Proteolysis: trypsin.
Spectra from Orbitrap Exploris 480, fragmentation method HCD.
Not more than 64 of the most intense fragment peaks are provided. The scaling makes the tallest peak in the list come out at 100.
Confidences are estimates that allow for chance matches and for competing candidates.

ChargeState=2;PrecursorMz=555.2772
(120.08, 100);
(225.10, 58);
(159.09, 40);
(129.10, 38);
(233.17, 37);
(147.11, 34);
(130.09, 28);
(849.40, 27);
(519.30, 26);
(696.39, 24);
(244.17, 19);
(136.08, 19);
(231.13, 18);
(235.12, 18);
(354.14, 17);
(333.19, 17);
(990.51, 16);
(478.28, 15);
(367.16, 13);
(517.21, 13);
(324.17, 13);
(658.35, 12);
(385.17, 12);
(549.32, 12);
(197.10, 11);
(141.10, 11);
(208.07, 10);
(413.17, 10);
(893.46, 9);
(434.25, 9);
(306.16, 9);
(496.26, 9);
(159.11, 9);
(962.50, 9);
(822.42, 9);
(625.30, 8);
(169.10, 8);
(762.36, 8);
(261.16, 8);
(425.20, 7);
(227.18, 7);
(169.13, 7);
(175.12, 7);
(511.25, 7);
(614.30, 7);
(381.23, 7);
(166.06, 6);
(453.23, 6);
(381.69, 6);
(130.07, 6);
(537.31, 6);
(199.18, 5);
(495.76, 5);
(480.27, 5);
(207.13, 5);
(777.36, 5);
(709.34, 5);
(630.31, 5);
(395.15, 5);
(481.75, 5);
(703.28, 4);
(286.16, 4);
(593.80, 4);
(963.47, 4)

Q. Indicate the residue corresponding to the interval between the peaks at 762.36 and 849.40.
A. The spacing comes out at 87.04. That corresponds to serine (S), residue mass 87.03.

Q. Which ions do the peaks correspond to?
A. y1 = 147.11; y2 = 333.19; y3 = 496.26; y4 = 625.30; y5 = 762.36; y5²⁺ = 381.69; y6 = 849.40; y6²⁺ = 425.20; y7²⁺ = 481.75; b2 = 261.16; b5 = 614.30; b6 = 777.36; y1-H2O = 129.10; y1-NH3 = 130.09; a2 = 233.17; int. SHE = 354.14; int. SHEY = 517.21; immonium F = 120.08; immonium Y = 136.08; immonium W = 159.09

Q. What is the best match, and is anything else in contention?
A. FLSHEYWK
Reliability: confident
Probably mixed in: SHVSKHPALNDFWK (3+, m/z 555.96): b2 = 225.10; b3 = 324.17; y3 = 480.27; y5 = 709.34; y6 = 822.42; y7 = 893.46; y8 = 990.51